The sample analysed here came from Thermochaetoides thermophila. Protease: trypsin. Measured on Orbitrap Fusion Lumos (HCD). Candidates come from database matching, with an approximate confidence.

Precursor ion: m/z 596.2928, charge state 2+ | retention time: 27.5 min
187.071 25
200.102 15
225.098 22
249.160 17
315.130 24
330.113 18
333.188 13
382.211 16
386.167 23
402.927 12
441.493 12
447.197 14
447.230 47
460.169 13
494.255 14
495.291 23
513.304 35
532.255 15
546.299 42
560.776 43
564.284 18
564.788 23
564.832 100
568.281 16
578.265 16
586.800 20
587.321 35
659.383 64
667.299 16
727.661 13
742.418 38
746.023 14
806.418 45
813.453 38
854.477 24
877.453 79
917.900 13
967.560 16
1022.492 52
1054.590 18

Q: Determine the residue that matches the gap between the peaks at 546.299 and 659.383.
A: Taking the difference yields 113.084, in agreement with leucine or isoleucine (L/I), residue mass 113.084.

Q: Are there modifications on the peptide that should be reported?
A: Yes, namely oxidation on M5.

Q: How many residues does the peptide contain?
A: Length: 11 residues.

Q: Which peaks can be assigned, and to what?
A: 333.188 y3 | 447.230 y4 | 546.299 y5 | 659.383 y6 | 806.418 y7 | 877.453 y8 | 187.071 b2 | 315.130 b3 | 386.167 b4 | 742.418 y7-CH4SO | 813.453 y8-CH4SO | 494.255 y9-H2O(2+)

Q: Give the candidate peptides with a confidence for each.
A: DAQAM(ox)LVNSAR (secure, 99%)